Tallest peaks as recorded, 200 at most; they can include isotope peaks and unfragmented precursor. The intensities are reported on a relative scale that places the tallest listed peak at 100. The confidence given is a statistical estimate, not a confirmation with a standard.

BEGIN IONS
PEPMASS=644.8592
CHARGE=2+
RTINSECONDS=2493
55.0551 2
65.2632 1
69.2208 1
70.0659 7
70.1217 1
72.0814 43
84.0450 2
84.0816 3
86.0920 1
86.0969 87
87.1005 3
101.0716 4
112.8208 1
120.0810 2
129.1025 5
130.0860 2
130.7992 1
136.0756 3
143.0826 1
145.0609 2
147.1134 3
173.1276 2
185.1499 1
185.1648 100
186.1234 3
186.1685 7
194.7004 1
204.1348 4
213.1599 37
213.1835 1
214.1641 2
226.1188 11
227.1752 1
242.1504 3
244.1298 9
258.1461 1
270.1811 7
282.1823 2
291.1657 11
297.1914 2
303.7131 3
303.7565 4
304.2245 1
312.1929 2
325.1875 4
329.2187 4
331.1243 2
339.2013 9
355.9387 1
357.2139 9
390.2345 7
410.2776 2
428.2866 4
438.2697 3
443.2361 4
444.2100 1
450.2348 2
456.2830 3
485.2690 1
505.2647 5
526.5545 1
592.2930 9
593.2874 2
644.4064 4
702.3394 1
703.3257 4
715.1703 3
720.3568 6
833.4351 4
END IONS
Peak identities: y1 +K = 147.11; y2 +G = 204.13; y3 +S = 291.17; y4 +V = 390.23; y5 +D = 505.26; y6 +S = 592.29; y7 +Q = 720.36; y8 +L = 833.44; b2 +LV = 213.16; b3 +G = 270.18; b4 +S = 357.21; b5 +V = 456.28; y1-H2O = 129.10; y1-NH3 = 130.09; y2-H2O = 186.12; y7-H2O = 702.34; y7-NH3 = 703.33; b4-H2O = 339.20; b5-H2O = 438.27; a2 = 185.16; a4 = 329.22; a5 = 428.29; int(GS) = 145.06; int(VGS-H2O) = 226.12; int(LQ) = 242.15; int(VGS) = 244.13; int(QSD) = 331.12; int(LQSD) = 444.21; imm(V) = 72.08; imm(Q-NH3) = 84.05; imm(K-NH3) = 84.08; imm(L/I) = 86.10; imm(Q) = 101.07; imm(L/I) 13C = 87.10; a2 13C = 186.17; b2 13C = 214.16
Possible identities:
#1 LVGSVLQSDVSGK [confident]
Mods: none | Formula: C55H97N15O20 | Error: +0.3 ppm | Matched intensity: 86% | Cleavages seen: 11 of 12 | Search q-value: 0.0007

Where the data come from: Organism of origin: Fructobacillus tropaeoli. Sample details: strain: CRL 2034; material: cell-free extract; medium: MRSf; time: 24 h growth; extract: size-exclusion chromatography selenium peak fraction, trypsin digest. Proteolytic enzyme: trypsin. Peptides were fragmented with HCD and the spectra were recorded on Q Exactive HF.